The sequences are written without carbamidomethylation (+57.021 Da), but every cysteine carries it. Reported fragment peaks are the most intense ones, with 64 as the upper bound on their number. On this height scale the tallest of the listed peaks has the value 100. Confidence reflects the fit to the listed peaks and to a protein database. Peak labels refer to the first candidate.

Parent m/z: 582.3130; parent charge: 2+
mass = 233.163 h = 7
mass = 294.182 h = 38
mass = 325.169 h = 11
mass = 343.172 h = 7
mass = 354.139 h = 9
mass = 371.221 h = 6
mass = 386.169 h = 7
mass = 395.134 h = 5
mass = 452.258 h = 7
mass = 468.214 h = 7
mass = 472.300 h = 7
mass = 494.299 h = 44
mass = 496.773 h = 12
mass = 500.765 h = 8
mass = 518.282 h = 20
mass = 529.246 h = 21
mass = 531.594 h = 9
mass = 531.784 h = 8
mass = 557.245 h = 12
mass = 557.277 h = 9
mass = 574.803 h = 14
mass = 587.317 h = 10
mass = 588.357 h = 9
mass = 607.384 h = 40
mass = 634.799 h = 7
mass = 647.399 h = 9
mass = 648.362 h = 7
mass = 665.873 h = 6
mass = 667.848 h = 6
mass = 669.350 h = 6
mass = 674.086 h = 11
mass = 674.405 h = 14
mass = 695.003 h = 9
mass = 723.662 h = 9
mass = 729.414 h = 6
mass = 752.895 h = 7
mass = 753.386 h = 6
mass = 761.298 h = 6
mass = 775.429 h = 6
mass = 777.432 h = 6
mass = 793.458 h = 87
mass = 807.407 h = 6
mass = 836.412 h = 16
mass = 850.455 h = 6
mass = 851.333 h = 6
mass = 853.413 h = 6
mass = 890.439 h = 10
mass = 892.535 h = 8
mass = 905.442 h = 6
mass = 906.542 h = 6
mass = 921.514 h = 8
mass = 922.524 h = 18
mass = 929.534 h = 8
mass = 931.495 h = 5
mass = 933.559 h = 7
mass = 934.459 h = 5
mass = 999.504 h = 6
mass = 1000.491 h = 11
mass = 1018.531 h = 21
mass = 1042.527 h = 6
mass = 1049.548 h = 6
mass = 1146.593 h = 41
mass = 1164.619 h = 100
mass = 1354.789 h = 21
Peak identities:
y2: 294.182
b4-17: 354.139
y3: 494.299
y7^2: 518.282
b5: 557.245
y4: 607.384
y5: 793.458
b7-17: 853.413
y6: 921.514
b8-18: 999.504
b8-17: 1000.491
y7-17: 1018.531
Rank 1: GANQWIK[+72.0211]FK (high, 90%)
PTMs: lactylation on K7; Calculated monoisotopic mass: 1162.6135 Da; Precursor mass error: -1.8 ppm; Backbone bonds with an ion: 6 of 8; Observed mass: 1162.611 Da

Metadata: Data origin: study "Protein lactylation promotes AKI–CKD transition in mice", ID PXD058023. The sample analysed here came from Mus musculus. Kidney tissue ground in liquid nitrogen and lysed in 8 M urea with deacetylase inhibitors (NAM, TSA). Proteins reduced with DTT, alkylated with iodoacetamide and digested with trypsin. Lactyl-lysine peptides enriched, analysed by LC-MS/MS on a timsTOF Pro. Recorded for this sample: material: kidney. Protease used: trypsin. The data come from timsTOF Pro. Fragment m/z values are singly charged equivalents where a charge could be assigned, and as recorded otherwise.